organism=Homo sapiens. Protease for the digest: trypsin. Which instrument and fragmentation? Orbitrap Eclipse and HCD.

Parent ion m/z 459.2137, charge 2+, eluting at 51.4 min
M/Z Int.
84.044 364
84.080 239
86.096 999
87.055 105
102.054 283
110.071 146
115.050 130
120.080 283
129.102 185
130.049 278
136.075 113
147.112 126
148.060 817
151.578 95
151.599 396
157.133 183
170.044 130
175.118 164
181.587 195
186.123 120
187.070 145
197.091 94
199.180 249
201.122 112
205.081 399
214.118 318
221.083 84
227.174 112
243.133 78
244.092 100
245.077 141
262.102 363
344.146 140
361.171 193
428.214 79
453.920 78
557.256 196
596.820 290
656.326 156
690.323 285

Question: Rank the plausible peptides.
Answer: VNVDEVGGE
How sure: near certain

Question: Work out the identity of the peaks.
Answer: 84.044 imm(E-H2O), 87.055 imm(N), 102.054 imm(E), 130.049 y1-H2O, 148.060 y1, 186.123 a2, 187.070 y2-H2O, 197.091 b2-NH3, 205.081 y2, 214.118 b2, 244.092 y3-H2O, 262.102 y3, 344.146 int VDE, 361.171 y4, 428.214 b4, 557.256 b5, 656.326 b6